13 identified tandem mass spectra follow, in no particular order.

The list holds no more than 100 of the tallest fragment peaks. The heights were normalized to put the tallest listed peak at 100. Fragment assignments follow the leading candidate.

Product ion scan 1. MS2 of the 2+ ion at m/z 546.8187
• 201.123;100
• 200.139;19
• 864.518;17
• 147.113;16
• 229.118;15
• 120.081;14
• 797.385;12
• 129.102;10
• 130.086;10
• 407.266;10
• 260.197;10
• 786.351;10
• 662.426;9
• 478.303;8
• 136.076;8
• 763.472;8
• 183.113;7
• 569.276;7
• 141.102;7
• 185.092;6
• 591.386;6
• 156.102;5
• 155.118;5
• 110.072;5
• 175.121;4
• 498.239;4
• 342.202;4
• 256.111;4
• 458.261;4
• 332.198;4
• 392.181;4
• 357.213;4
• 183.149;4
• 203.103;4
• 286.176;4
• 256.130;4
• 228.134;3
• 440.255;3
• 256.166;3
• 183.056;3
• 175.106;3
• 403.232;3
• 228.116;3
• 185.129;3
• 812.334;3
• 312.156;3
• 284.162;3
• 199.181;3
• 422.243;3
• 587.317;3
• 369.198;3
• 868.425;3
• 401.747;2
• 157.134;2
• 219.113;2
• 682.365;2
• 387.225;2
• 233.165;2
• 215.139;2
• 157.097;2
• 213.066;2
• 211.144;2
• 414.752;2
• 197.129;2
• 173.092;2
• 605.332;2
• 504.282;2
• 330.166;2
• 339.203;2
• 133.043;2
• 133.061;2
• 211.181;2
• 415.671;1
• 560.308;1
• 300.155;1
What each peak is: immonium F at 120.08 | y1-H2O at 129.10 | y1-NH3 at 130.09 | y1 at 147.11 | internal AL-CO at 157.13 | internal TA at 173.09 | internal TT-H2O at 185.09 | internal AL at 185.13 | internal IT-H2O at 197.13 | a2 at 201.12 | internal TT at 203.10 | internal IT at 215.14 | internal AF at 219.11 | b2 at 229.12 | internal ALA at 256.17 | y2 at 260.20 | internal TAL at 286.18 | b3-H2O at 312.16 | b3 at 330.17 | internal LAF at 332.20 | internal TALA at 357.21 | internal ITTA at 387.23 | internal ALAF at 403.23 | y3 at 407.27 | y4 at 478.30 | y5 at 591.39 | y6 at 662.43 | y7 at 763.47 | y8 at 864.52
Assignment: DITTALAFIK
Estimated confidence: confident, 99%
Not ruled out: none in contention
Bonds covered: 8 of 9

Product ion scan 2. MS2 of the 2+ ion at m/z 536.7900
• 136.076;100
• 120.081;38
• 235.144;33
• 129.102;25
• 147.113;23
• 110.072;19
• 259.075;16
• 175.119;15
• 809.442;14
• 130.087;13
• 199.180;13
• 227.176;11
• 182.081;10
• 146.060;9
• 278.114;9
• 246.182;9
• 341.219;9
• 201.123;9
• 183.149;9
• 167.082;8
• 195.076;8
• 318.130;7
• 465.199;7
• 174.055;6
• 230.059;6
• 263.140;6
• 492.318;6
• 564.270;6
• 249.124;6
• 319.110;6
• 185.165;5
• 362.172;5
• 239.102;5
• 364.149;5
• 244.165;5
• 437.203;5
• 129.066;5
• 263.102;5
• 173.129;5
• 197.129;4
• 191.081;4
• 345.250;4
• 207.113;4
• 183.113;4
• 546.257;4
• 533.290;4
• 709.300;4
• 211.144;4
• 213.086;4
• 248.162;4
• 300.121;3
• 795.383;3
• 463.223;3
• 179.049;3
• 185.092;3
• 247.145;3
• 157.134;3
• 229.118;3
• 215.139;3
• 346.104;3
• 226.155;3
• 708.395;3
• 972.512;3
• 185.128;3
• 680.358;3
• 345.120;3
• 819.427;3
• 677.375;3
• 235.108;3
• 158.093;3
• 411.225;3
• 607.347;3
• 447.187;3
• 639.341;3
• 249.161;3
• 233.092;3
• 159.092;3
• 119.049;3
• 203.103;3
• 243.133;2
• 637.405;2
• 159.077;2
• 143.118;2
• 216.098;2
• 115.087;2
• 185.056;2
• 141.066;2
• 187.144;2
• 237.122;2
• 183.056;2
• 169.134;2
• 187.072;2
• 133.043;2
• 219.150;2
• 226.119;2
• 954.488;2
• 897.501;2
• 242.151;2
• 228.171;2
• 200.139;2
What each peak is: immonium F at 120.08 | y1-H2O at 129.10 | y1-NH3 at 130.09 | immonium Y at 136.08 | y1 at 147.11 | y2-H2O at 228.17 | a2 at 235.14 | y2 at 246.18 | b2 at 263.14 | internal TTD-H2O at 300.12 | internal TTD at 318.13 | y3 at 345.25 | internal DFV at 362.17 | internal TDF at 364.15 | internal TTDF at 465.20 | y4 at 492.32 | y5 at 607.35 | y6 at 708.40 | y7 at 809.44 | y8-H2O at 954.49 | y8 at 972.51
Assignment: VYTTDFVVK picked at isotope +1
Estimated confidence: confident, 99%
Not ruled out: none in contention
Bonds covered: 8 of 8

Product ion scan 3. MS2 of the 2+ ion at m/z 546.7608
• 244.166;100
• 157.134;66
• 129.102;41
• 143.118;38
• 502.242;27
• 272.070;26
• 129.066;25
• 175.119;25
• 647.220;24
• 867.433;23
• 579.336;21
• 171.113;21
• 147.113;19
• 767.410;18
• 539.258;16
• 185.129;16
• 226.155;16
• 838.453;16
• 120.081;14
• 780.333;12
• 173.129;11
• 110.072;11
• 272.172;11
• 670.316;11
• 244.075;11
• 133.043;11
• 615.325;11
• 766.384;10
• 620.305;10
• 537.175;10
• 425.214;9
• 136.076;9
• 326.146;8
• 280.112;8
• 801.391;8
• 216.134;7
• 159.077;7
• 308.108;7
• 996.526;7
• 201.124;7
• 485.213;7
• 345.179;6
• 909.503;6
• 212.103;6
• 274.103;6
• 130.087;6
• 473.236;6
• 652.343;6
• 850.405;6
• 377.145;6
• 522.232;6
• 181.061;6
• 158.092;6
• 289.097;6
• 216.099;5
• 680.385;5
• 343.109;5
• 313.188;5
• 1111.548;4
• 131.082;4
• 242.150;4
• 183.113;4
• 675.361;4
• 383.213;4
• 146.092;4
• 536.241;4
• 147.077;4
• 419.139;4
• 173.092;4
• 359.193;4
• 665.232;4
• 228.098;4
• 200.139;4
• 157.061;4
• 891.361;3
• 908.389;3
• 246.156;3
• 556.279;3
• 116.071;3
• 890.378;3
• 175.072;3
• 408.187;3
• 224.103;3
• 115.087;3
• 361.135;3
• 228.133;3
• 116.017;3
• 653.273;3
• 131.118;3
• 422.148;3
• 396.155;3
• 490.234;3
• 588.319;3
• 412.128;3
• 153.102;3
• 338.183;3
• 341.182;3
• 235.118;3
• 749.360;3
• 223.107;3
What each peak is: immonium F at 120.08 | y1-H2O at 129.10 | y1-NH3 at 130.09 | immonium C(cam) at 133.04 | y1 at 147.11 | a2 at 157.13 | b2 at 185.13 | y2-H2O at 226.16 | y2 at 244.17 | b3 at 313.19 | y3-H2O at 341.18 | y3 at 359.19 | internal FND at 377.15 | internal C[Carbamidomethyl]FN at 422.15 | y4 at 473.24 | y8-H2O(2+) at 502.24 | internal C[Carbamidomethyl]FND at 537.18 | y5 at 620.31 | y6 at 780.33 | y7-H2O at 890.38 | y7-NH3 at 891.36 | y7 at 908.39
Assignment: ALQC[Carbamidomethyl]FNDPK
Estimated confidence: confident, 99%
Not ruled out: none in contention
Bonds covered: 7 of 8

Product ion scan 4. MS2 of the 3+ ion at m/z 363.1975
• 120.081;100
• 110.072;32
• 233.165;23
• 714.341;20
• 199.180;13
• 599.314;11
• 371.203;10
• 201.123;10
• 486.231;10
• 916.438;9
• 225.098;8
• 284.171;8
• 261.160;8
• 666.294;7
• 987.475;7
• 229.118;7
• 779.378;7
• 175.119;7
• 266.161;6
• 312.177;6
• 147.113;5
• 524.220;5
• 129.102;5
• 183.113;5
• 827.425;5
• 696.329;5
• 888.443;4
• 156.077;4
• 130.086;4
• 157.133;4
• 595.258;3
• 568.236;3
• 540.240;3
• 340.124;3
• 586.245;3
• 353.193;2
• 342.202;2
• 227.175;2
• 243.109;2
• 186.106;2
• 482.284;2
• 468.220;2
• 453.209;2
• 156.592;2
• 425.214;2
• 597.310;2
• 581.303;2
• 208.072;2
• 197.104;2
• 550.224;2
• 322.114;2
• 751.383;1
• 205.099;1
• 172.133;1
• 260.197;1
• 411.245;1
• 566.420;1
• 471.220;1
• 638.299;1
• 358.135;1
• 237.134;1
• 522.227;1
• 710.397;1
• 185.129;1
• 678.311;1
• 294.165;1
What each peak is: immonium H at 110.07 | immonium F at 120.08 | y1-H2O at 129.10 | y1-NH3 at 130.09 | y1 at 147.11 | y3(2+) at 186.11 | internal SH-CO at 197.10 | internal LL-CO at 199.18 | internal LD-CO at 201.12 | internal SH at 225.10 | internal LL at 227.18 | internal LD at 229.12 | a2 at 233.17 | b2 at 261.16 | y2-H2O at 266.16 | y2 at 284.17 | internal DSH-H2O at 322.11 | internal DSH at 340.12 | internal LLD at 342.20 | y3-H2O at 353.19 | y3 at 371.20 | internal LDSH at 453.21 | y4-H2O at 468.22 | y4 at 486.23 | y5-H2O at 581.30 | y5 at 599.31 | y6-H2O at 696.33 | y6 at 714.34 | y7 at 827.43
Assignment: FLLDLDSHK
Estimated confidence: confident, 99%
Not ruled out: none in contention
Bonds covered: 7 of 8

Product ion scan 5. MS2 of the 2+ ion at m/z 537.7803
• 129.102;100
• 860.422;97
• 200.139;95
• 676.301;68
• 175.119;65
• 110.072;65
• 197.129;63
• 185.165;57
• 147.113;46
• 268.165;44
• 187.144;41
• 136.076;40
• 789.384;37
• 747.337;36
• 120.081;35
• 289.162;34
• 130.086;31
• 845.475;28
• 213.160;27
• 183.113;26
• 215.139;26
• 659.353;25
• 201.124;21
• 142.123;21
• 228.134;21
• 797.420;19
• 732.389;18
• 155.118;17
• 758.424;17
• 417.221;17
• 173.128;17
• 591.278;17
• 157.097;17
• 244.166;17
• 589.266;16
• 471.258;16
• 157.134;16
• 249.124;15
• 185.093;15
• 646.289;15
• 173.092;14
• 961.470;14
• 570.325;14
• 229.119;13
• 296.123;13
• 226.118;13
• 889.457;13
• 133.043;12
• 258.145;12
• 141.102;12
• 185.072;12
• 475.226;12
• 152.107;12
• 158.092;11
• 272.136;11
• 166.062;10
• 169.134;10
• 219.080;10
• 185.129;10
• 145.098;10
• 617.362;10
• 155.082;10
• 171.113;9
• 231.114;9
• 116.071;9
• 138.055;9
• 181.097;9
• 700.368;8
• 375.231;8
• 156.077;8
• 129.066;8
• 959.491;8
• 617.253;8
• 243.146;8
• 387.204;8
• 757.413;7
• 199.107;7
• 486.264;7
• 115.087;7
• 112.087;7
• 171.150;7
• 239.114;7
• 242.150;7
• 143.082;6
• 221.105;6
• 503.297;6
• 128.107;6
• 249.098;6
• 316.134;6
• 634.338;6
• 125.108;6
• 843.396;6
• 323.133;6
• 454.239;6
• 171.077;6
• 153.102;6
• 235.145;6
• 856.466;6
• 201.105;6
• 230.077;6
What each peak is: immonium R-NH3 at 112.09 | y1-NH3 at 158.09 | y1 at 175.12 | a2 at 187.14 | b2-H2O at 197.13 | b2 at 215.14 | b3-H2O at 268.17 | y2-NH3 at 272.14 | y2 at 289.16 | y4 at 475.23 | y5 at 589.27 | y6 at 676.30 | y7 at 789.38 | y8-NH3 at 843.40 | y8 at 860.42 | y9 at 961.47
Assignment: LTALSNAN[Deamidated]NR
Estimated confidence: fairly confident, 90%
Not ruled out: none in contention
Bonds covered: 8 of 9

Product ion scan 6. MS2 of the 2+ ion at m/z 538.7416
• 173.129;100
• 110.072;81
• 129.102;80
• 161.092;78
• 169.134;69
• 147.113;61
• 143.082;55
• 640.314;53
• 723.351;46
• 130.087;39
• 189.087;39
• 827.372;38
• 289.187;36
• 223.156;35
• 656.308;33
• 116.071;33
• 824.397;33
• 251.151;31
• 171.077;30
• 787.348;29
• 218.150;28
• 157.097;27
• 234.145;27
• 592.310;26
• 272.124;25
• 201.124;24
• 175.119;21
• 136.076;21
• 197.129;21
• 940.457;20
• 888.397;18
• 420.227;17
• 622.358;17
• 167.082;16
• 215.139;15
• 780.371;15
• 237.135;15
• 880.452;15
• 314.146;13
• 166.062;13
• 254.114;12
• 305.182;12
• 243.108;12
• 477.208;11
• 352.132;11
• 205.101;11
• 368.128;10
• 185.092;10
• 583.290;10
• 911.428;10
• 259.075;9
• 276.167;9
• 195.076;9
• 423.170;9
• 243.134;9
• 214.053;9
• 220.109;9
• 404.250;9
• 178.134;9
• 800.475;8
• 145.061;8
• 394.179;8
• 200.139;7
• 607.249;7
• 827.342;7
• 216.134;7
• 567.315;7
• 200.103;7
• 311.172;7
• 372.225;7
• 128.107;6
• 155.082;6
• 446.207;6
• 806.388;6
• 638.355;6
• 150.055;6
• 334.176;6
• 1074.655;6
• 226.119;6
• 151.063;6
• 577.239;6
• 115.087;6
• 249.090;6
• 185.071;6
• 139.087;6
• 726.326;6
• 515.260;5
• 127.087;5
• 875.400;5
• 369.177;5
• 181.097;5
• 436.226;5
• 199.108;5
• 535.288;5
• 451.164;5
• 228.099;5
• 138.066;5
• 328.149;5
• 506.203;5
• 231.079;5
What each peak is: y1-H2O at 129.10 | y1-NH3 at 130.09 | immonium Y at 136.08 | y1 at 147.11 | a2 at 161.09 | b2-H2O at 171.08 | b2 at 189.09 | y2-H2O at 200.14 | y2-NH3 at 201.12 | y2 at 218.15 | b3-H2O at 272.12 | y3 at 289.19 | internal GYM at 352.13 | internal M[Oxidation]GY at 368.13 | y7(2+) at 394.18 | y4 at 420.23 | internal GYMA at 423.17 | y5 at 583.29 | y6 at 640.31 | y7-CH4SO at 723.35 | y7 at 787.35 | y8-CH4SO at 824.40 | y8 at 888.40 | y9-CH4SO at 911.43
Assignment: TSTM[Oxidation]GYMAAK
Estimated confidence: confident, 98%
Not ruled out: none in contention
Bonds covered: 8 of 9

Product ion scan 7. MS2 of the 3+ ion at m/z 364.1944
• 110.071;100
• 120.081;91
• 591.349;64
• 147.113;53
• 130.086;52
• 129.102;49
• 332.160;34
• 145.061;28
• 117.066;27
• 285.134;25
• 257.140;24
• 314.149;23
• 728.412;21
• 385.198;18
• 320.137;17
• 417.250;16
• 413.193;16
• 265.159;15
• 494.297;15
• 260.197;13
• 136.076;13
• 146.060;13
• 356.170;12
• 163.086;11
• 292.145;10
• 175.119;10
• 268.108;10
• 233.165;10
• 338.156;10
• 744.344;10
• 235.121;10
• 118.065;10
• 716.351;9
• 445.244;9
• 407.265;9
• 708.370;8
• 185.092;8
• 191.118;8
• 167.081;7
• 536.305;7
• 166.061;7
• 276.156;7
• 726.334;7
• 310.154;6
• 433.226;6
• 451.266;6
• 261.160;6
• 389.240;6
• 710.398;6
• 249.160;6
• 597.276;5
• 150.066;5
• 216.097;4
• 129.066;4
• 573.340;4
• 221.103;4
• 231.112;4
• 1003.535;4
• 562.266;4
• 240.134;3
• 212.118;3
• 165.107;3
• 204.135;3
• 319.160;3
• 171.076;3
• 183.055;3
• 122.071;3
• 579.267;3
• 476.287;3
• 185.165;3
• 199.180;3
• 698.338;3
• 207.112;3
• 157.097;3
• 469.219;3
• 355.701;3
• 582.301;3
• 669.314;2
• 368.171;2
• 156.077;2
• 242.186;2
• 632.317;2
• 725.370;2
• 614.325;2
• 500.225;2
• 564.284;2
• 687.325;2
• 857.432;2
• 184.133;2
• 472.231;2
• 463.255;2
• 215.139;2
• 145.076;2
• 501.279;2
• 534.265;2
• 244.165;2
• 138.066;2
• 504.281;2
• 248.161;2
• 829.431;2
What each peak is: immonium H at 110.07 | a2 at 117.07 | immonium F at 120.08 | internal GA at 129.07 | y1-H2O at 129.10 | y1-NH3 at 130.09 | b2 at 145.06 | y1 at 147.11 | internal PS-CO at 157.10 | internal PS-H2O at 167.08 | internal PS at 185.09 | y3(2+) at 204.14 | b3 at 216.10 | internal FI-CO at 233.17 | y2-H2O at 242.19 | internal FH-CO at 257.14 | y2 at 260.20 | internal FI at 261.16 | internal FH at 285.13 | internal PSF-H2O at 314.15 | internal PSF at 332.16 | y6-H2O(2+) at 355.70 | internal AFH at 356.17 | y3 at 407.27 | internal GAFH at 413.19 | internal PSFI at 445.24 | internal FHPS at 469.22 | a5 at 472.23 | y4-H2O at 476.29 | y4 at 494.30 | b5 at 500.23 | y5-H2O at 573.34 | b6-H2O at 579.27 | y5 at 591.35 | b6 at 597.28 | y6-H2O at 710.40 | y6 at 728.41 | y9 at 1003.54
Assignment: SGAFHPSFIK
Estimated confidence: confident, 99%
Not ruled out: none in contention
Bonds covered: 9 of 9

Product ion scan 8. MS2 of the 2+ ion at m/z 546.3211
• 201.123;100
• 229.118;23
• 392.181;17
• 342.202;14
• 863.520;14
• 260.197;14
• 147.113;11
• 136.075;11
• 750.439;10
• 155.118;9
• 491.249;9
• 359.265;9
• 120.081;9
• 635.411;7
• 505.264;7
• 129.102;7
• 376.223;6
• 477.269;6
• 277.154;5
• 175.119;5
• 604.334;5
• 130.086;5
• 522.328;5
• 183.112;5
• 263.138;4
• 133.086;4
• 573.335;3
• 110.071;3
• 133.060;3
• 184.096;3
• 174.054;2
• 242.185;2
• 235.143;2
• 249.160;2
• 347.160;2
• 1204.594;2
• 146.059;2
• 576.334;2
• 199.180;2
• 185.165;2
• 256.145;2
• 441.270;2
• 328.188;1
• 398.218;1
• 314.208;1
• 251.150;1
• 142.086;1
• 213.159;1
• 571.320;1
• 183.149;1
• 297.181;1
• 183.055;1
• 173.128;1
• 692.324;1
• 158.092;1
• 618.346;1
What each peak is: y1-H2O at 129.10 | y1-NH3 at 130.09 | immonium Y at 136.08 | y1 at 147.11 | internal VL-CO at 185.17 | a2 at 201.12 | internal VL at 213.16 | b2 at 229.12 | internal YV-CO at 235.14 | y2-H2O at 242.19 | internal LY-CO at 249.16 | y2 at 260.20 | internal YV at 263.14 | internal LY at 277.15 | a3 at 314.21 | b3 at 342.20 | y3 at 359.27 | internal LYV at 376.22 | internal DLY at 392.18 | internal DLYV at 491.25 | internal LDLY at 505.26 | y4 at 522.33 | y5 at 635.41 | y6 at 750.44 | y7 at 863.52
Assignment: N[Deamidated]ILDLYVLK
Estimated confidence: confident, 98%
Not ruled out: none in contention
Bonds covered: 7 of 8

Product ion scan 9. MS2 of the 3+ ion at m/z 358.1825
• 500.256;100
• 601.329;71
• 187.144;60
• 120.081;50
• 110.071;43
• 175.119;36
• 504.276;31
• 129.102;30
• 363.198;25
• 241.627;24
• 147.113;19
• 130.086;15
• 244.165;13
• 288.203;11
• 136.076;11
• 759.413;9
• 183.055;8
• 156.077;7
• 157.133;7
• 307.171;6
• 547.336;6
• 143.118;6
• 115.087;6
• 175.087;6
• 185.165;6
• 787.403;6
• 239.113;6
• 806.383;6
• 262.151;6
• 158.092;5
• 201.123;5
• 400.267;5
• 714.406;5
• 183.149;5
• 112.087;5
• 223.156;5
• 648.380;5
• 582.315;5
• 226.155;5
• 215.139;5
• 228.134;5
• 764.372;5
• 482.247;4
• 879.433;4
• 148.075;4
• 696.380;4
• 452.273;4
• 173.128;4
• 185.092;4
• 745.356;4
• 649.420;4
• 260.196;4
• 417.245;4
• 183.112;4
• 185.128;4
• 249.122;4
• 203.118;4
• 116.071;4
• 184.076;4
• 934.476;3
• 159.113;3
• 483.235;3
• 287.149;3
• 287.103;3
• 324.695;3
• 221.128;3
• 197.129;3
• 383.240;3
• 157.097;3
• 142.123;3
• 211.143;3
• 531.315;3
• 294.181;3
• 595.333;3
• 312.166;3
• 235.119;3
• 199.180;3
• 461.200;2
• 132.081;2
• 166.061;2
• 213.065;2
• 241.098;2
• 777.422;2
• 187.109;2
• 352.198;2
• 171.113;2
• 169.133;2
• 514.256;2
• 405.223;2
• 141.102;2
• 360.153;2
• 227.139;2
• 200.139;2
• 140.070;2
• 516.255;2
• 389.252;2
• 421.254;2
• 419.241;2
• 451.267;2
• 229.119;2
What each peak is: immonium R-NH3 at 112.09 | immonium F at 120.08 | y1-H2O at 129.10 | y1-NH3 at 130.09 | y1 at 147.11 | y2-H2O at 226.16 | y2-NH3 at 227.14 | y2 at 244.17 | y5(2+) at 324.70 | b3-CH4SO at 360.15 | y3-NH3 at 383.24 | y3 at 400.27 | b4-CH4SO at 461.20 | y4 at 547.34 | y5 at 648.38 | y6-H2O at 759.41 | b6-CH4SO at 764.37 | y6 at 777.42
Assignment: M[Oxidation]FETFRPK picked at isotope +1
Estimated confidence: fairly confident, 95%
Not ruled out: none in contention
Bonds covered: 6 of 7

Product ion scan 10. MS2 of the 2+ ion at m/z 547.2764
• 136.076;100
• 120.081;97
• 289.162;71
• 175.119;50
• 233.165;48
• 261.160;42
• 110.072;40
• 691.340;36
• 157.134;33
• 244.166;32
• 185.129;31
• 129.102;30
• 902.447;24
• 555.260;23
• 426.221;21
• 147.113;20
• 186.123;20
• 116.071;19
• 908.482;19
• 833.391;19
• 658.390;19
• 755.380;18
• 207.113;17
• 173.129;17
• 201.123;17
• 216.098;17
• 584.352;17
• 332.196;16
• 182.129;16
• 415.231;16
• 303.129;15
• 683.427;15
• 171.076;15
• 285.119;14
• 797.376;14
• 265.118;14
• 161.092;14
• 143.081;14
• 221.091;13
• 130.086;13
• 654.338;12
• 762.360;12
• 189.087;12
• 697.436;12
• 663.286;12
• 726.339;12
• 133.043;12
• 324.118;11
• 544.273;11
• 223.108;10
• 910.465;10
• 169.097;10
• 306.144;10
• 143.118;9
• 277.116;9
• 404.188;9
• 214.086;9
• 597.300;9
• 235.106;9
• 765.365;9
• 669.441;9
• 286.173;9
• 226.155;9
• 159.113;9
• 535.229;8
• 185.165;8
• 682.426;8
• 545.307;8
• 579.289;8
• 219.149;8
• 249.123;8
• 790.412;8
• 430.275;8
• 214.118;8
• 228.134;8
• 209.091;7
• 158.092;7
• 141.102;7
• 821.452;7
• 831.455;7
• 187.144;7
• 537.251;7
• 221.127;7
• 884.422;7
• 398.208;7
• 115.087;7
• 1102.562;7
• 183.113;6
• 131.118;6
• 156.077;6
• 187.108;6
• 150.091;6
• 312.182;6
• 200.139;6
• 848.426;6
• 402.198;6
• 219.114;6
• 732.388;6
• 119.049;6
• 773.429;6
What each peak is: immonium F at 120.08 | y1-NH3 at 158.09 | y1 at 175.12 | a2 at 233.17 | b2 at 261.16 | y2 at 289.16 | b3 at 332.20 | y3 at 404.19 | y4 at 535.23 | y5 at 663.29 | y6 at 762.36 | y7 at 833.39
Assignment: LFAVQMN[Deamidated]NR
Estimated confidence: fairly confident, 90%
Not ruled out: LFAVQMNN[Deamidated]R (doubtful, 5%)
These differ only in where the modification sits.
Bonds covered: 7 of 8

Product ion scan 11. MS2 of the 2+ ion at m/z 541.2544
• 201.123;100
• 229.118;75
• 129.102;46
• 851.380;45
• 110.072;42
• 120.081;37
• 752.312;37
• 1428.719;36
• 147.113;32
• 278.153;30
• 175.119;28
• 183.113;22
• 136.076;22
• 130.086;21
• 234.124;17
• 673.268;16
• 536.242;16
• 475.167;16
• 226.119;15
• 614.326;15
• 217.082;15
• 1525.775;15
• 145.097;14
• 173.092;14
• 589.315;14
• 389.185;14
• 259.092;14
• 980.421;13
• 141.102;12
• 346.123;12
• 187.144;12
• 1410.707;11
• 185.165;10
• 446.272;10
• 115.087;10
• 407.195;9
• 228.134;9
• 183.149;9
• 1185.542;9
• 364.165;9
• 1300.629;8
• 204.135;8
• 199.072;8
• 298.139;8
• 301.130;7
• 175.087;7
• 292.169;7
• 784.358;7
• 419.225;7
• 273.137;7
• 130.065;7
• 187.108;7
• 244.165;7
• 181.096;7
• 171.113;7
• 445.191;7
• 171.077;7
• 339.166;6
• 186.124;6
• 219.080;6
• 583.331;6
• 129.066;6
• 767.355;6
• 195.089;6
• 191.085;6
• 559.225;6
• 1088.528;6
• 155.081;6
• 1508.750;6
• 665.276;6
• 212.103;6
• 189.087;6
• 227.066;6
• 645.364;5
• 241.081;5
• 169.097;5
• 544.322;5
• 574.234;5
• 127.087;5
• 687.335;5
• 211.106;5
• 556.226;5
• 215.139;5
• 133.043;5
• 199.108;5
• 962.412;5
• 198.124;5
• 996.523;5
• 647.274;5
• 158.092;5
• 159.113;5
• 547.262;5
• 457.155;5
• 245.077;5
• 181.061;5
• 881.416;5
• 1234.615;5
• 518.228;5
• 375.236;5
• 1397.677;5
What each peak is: y1-H2O at 129.10 | y1-NH3 at 130.09 | y1 at 147.11 | a2 at 201.12 | b2-H2O at 211.11 | b2 at 229.12 | y2 at 278.15 | internal SEE at 346.12 | y3-H2O at 389.19 | y3 at 407.20 | internal EVSE at 445.19 | internal SEEE at 475.17 | y4-H2O at 518.23 | y4 at 536.24 | y5-H2O at 647.27 | y5 at 665.28 | y6 at 752.31 | y7 at 851.38 | y8-H2O at 962.41 | y8 at 980.42
Assignment: VEVSEEEMK picked at isotope +2
Estimated confidence: confident, 99%
Not ruled out: none in contention
Bonds covered: 8 of 8

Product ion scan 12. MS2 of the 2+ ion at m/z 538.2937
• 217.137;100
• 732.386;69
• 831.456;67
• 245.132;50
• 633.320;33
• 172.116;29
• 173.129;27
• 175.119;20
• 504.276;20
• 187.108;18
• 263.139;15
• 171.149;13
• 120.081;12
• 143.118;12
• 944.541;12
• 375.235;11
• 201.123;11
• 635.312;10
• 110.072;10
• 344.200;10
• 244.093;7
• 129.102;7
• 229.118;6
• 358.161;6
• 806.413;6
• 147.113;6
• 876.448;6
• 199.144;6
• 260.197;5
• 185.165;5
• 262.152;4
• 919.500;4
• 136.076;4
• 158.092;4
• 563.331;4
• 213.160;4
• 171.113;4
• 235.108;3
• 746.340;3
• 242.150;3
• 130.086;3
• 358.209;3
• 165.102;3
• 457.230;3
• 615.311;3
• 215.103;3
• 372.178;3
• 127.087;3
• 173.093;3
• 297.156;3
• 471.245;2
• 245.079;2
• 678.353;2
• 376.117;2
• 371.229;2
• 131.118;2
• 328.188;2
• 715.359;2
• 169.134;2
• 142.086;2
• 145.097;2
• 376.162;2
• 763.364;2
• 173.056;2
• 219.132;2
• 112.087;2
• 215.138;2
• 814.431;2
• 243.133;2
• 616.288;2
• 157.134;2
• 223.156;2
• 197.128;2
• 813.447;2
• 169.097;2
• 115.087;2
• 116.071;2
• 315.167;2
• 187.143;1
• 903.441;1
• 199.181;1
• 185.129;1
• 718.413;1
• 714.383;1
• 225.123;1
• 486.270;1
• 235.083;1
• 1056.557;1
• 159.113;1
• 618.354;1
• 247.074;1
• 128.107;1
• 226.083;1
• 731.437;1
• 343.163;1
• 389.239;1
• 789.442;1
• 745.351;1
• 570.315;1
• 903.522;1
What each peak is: immonium R-NH3 at 112.09 | y1-NH3 at 158.09 | internal VV-CO at 171.15 | internal LS-CO at 173.13 | y1 at 175.12 | internal LV-CO at 185.17 | internal VV at 199.14 | internal LS at 201.12 | internal LV at 213.16 | internal EL-CO at 215.14 | a2 at 217.14 | internal EL-H2O at 225.12 | internal VE at 229.12 | internal EL at 243.13 | b2 at 245.13 | y2 at 262.15 | internal VVE at 328.19 | b3 at 344.20 | internal VEE at 358.16 | y3-NH3 at 358.21 | internal EEL at 372.18 | y3 at 375.24 | internal VVEE at 457.23 | internal VEEL at 471.25 | y4-H2O at 486.27 | y4 at 504.28 | y5-H2O at 615.31 | y5-NH3 at 616.29 | y5 at 633.32 | y6-H2O at 714.38 | y6-NH3 at 715.36 | y6 at 732.39 | y7-H2O at 813.45 | b7 at 814.43 | y7 at 831.46 | y8 at 944.54
Assignment: MLVVEELSR
Estimated confidence: confident, 99%
Not ruled out: none in contention
Bonds covered: 8 of 8

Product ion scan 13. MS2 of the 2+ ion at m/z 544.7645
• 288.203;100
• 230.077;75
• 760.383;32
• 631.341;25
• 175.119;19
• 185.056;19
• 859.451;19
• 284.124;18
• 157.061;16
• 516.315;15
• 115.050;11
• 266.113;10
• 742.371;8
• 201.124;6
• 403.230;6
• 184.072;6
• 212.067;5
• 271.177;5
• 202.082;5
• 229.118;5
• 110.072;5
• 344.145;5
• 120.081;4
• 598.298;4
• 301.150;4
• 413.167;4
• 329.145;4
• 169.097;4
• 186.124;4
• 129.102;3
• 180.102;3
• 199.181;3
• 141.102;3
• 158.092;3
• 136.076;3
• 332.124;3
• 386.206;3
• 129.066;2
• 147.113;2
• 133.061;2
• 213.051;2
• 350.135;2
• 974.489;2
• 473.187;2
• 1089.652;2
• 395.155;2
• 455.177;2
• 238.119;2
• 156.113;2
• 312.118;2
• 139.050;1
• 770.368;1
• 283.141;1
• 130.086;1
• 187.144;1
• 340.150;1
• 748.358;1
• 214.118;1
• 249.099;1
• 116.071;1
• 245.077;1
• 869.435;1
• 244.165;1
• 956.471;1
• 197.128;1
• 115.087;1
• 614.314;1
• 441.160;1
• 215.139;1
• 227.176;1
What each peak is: y1-NH3 at 158.09 | y1 at 175.12 | internal VE-CO at 201.12 | a2 at 202.08 | b2-H2O at 212.07 | b2-NH3 at 213.05 | internal VE at 229.12 | b2 at 230.08 | internal ED at 245.08 | y2-NH3 at 271.18 | y2 at 288.20 | a3 at 301.15 | b3-NH3 at 312.12 | b3 at 329.15 | internal N[Deamidated]VE at 344.15 | y3-NH3 at 386.21 | y3 at 403.23 | b4-NH3 at 441.16 | internal EDLD at 473.19 | y4 at 516.32 | y5-NH3 at 614.31 | y5 at 631.34 | y6-H2O at 742.37 | y6 at 760.38 | y7 at 859.45 | y8-H2O at 956.47
Assignment: NN[Deamidated]VEDLDIR
Estimated confidence: fairly confident, 90%
Not ruled out: N[Deamidated]NVEDLDIR (doubtful, 10%)
These differ only in where the modification sits.
Bonds covered: 7 of 8

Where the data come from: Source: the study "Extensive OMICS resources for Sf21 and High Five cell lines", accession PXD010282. The study covers Spodoptera frugiperda and Trichoplusia ni. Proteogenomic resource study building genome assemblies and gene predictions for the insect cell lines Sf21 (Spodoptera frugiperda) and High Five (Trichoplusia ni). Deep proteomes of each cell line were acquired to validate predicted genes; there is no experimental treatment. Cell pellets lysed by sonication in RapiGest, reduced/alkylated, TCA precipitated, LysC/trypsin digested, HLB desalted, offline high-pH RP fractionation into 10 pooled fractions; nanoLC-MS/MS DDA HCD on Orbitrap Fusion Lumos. Sample conditions: strain: Sf21; material: cells; extract: tryptic peptides, high pH reversed-phase prefractionated; method: MaxQuant Andromeda peak list, HCD FTMS. Digestion enzyme: trypsin. Processing: isotope clusters collapsed and converted to charge 1; other peaks left as measured.